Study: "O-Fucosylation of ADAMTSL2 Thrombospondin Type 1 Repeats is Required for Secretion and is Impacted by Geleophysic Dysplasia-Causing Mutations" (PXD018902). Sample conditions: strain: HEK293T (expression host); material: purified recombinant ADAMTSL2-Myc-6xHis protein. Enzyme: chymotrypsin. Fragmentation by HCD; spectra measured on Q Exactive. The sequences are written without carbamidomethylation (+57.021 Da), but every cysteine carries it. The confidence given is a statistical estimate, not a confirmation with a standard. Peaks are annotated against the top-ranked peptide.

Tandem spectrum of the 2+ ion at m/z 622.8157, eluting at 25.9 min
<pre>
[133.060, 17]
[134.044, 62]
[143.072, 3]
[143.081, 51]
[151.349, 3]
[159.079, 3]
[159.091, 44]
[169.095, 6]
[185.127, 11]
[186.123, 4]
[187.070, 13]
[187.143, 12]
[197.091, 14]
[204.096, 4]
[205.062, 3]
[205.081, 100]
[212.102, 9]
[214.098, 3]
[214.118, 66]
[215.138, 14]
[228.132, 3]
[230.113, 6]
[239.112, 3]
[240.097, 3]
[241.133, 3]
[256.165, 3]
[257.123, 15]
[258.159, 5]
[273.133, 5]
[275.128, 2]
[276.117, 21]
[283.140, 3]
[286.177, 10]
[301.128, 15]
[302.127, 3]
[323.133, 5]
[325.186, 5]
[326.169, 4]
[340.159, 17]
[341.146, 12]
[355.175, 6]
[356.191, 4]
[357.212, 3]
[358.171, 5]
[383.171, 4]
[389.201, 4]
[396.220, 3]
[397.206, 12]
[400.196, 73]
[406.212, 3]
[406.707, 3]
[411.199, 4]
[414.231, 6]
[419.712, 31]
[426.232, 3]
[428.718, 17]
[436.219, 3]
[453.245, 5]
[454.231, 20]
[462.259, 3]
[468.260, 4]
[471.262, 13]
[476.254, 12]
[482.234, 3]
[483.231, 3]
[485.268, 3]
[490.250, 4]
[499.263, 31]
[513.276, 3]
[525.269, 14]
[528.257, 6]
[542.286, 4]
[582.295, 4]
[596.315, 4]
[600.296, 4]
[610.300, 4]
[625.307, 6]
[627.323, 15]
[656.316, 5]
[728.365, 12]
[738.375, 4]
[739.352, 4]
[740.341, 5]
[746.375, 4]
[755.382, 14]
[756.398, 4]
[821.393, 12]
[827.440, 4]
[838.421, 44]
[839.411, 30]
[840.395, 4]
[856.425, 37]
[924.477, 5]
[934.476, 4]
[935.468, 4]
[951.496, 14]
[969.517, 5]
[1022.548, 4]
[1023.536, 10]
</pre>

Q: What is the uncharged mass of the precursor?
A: By the relation M = (m/z − 1.00728) × 2, M is 1243.617 Da.

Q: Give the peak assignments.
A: y2 (205.081), b3 (400.196), b2 (214.118), y1 (134.044), internal AA (143.081), imm. W (159.091), b7-H2O (838.421), b7 (856.425), b4 (499.263), b7-NH3 (839.411), y3 (276.117), internal QQT-H2O (340.159), internal NW (301.128), internal QQ (257.123), b5 (627.323), b2-NH3 (197.091), b6 (755.382), b8-H2O (951.496), internal TL (215.138), y2-H2O (187.070), internal TL-CO (187.143), y7-H2O (728.365), internal LA (185.127), b9-NH3 (1023.536), internal TLA (286.177), internal QT-H2O (212.102), internal QTLA (414.231), internal QT (230.113), internal NWVQ (528.257), internal NW-CO (273.133), b8 (969.517), internal QQT (358.171), y5 (490.250), b3-NH3 (383.171), b5-NH3 (610.300), y6-H2O (600.296), y7 (746.375), internal VQQ (356.191), y4 (389.201), a2 (186.123), b9-H2O (1022.548), internal VQ (228.132), internal TLAA (357.212), internal LAA (256.165), b4-NH3 (482.234)

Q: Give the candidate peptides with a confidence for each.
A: VNWVQQTLAAN(deam)
Est. probability: 99%

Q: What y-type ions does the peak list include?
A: y1, y2, y3, y4, y5 and y7.

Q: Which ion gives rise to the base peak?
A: That's y2 at m/z 205.081, in other words the last 2 residues (AN), charge 1+.